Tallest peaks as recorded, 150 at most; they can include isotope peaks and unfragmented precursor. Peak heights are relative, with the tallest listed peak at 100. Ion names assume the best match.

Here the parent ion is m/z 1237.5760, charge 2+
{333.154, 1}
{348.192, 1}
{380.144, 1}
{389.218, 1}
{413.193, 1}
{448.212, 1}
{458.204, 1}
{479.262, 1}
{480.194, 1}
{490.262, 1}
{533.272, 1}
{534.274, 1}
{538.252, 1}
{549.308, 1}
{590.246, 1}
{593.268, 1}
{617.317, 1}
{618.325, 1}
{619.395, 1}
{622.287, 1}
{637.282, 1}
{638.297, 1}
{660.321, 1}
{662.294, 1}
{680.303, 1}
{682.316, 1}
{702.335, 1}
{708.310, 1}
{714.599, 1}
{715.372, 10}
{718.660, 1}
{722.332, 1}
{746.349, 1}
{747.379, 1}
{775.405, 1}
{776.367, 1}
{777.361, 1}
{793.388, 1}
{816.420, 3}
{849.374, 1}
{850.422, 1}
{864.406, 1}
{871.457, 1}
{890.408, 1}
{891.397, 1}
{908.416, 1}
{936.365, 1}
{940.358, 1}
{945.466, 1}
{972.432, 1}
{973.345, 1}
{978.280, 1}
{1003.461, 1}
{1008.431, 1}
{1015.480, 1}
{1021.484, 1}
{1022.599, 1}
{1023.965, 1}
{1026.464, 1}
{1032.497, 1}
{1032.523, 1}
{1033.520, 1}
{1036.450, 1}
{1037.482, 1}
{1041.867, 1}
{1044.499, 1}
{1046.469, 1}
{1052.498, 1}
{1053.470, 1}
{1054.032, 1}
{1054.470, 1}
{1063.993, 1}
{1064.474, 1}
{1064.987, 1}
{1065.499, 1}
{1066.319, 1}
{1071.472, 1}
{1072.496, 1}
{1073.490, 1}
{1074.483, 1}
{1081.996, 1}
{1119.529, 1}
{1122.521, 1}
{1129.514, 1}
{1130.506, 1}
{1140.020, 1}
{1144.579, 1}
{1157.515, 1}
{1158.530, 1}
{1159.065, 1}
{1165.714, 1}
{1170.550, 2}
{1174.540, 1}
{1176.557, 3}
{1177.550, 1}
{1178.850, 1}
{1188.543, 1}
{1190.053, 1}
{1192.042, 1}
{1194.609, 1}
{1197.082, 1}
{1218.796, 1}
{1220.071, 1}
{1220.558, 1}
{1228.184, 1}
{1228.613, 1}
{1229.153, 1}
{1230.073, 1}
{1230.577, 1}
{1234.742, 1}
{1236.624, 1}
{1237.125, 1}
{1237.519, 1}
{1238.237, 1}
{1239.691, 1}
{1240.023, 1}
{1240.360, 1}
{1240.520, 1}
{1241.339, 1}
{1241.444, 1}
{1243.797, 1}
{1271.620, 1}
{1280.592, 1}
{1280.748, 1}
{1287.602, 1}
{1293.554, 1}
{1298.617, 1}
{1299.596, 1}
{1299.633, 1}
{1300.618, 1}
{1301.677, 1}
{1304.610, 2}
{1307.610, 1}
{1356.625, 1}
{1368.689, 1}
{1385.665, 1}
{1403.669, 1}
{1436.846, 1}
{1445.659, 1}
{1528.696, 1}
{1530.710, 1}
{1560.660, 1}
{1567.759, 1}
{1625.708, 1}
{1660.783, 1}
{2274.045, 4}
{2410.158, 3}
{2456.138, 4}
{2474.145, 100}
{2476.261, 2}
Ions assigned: 333.154 -> int(FGQ) | 348.192 -> b3 | 389.218 -> y3 | 480.194 -> int(FGQM[Oxidation]) | 490.262 -> y4 | 533.272 -> b5 | 534.274 -> b5+i | 618.325 -> y5 | 662.294 -> b6-H2O | 680.303 -> b6 | 702.335 -> y13(2+) | 715.372 -> y6 | 776.367 -> b7-NH3 | 793.388 -> b7 | 816.420 -> y7 | 890.408 -> b8-H2O | 891.397 -> b8-NH3 | 908.416 -> b8 | 945.466 -> y8 | 1015.480 -> y9-NH3 | 1026.464 -> y18-H2O(2+) | 1032.497 -> y9 | 1053.470 -> b9-H2O | 1054.470 -> b9-H2O+i | 1063.993 -> y19(2+) | 1071.472 -> b9 | 1119.529 -> y10 | 1158.530 -> y11-H2O | 1170.550 -> b10 | 1176.557 -> y11 | 1280.592 -> b11-H2O | 1298.617 -> b11 | 1304.610 -> y12 | 1385.665 -> y13-H2O | 1403.669 -> y13 | 2274.045 -> y20 | 2474.145 -> precursor
Putative peptide: TVFGQM[Oxidation]LDYVQGSSETPQTDVR
Assignment confidence: probable, 90%
Modifications: oxidation on M6; Formula: C105H164N28O39S; Theoretical neutral mass: 2473.1431 Da; Intensity explained: 77%; Backbone bonds with an ion: 17 of 21; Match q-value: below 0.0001; Stretches of unproven order: T1-V2, G4-Q5, D20-R22

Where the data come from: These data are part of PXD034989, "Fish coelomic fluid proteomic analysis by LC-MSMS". The peptides result from digestion with trypsin. Mass spectrometer used: timsTOF Pro.